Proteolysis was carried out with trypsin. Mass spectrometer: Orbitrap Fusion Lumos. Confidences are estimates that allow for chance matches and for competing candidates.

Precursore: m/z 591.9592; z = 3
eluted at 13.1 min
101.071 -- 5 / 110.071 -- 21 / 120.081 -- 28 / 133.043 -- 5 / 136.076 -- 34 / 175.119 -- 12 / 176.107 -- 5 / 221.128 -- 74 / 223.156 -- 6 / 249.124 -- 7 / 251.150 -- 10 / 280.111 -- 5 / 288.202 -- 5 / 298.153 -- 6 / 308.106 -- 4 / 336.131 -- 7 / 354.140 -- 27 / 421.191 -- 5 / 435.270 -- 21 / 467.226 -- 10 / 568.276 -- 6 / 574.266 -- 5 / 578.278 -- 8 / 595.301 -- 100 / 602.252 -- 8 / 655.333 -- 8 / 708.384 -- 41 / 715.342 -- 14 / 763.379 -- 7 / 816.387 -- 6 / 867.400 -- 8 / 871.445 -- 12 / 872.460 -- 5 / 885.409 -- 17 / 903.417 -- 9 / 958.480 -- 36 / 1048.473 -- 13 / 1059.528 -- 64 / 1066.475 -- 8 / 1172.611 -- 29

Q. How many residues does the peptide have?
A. A total of 14 residues.

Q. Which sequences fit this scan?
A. TFSEHLTSYIC[Carbamidomethyl]FLR (confident, 99%)

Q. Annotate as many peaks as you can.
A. {"175.119": "y(1)", "288.202": "y(2)", "435.270": "y(3)", "595.301": "y(4)", "298.153": "y(4) 2+", "708.384": "y(5)", "871.445": "y(6)", "958.480": "y(7)", "1059.528": "y(8)", "1172.611": "y(9)", "655.333": "y(10) 2+", "763.379": "y(12) 2+", "249.124": "b(2)", "602.252": "b(5)", "715.342": "b(6)", "816.387": "b(7)", "903.417": "b(8)", "1066.475": "b(9)", "578.278": "y(4)-NH3", "885.409": "b(8)-H2O", "1048.473": "b(9)-H2O", "221.128": "a(2)", "223.156": "int. HL-CO", "251.150": "int. HL", "280.111": "int. C[Carbamidomethyl]F-CO", "308.106": "int. C[Carbamidomethyl]F", "336.131": "int. SEH-H2O", "354.140": "int. SEH", "421.191": "int. IC[Carbamidomethyl]F", "467.226": "int. SEHL", "110.071": "imm(H)", "120.081": "imm(F)", "133.043": "imm(C(cam))", "136.076": "imm(Y)"}

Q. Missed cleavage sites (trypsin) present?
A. None present.

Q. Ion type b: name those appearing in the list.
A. b2, b5, b6, b7, b8 and b9.

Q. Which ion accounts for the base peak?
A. m/z: 595.301 | Ion: y(4) | Description: the last 4 residues (CFLR), charge 1+

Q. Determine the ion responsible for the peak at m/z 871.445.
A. Peak m/z 871.445 -> y(6): the last 6 residues (YICFLR), charge 1+.